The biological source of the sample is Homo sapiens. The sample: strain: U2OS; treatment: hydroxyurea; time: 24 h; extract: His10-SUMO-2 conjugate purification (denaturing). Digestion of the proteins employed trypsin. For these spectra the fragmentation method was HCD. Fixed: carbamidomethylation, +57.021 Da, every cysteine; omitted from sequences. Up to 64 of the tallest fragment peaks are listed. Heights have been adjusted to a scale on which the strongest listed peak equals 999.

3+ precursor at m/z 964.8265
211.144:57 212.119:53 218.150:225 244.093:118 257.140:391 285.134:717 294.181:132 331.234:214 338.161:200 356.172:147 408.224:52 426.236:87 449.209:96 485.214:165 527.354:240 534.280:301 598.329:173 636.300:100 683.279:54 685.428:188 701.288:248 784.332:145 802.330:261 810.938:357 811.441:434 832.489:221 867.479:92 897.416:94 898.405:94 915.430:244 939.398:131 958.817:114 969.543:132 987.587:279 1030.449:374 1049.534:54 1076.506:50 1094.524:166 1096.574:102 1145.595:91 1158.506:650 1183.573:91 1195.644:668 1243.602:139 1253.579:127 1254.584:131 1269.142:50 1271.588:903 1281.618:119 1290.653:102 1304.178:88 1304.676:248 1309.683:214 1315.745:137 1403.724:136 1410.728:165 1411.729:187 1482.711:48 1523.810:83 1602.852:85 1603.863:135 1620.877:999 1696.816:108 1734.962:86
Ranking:
1. HFAESETLDQLPLTNPEHFGTPVIAK isolated at M+1 0.90
Species: Homo sapiens
Observed mass: 2891.458 Da (M+1 peak)
Peaks accounted for:
mz,ion
211.144,int(LP)
218.150,y2+
244.093,int(DQ)
257.140,a2+
285.134,b2+
331.234,y3+
338.161,b3-H2O+
356.172,b3+
426.236,int(PLTN)
449.209,b8-H2O++
485.214,b4+
527.354,y5+
598.329,y11++
636.300,b11++
683.279,b6-H2O+
685.428,y7+
701.288,b6+
784.332,b7-H2O+
802.330,b7+
810.938,y15++
811.441,y15++ isotope
832.489,y8+
867.479,y16++
897.416,b8-H2O+
915.430,b8+
958.817,parent-NH3+++
969.543,y9+
1030.449,b9+
1158.506,b10+
1195.644,y11+
1253.579,b11-H2O+
1254.584,b11-H2O+ isotope
1271.588,b11+
1304.178,y24++
1304.676,y24++ isotope
1309.683,y12+
1410.728,y13+
1411.729,y13+ isotope
1523.810,y14+
1602.852,y15-H2O+
1603.863,y15-NH3+
1620.877,y15+
1696.816,b15+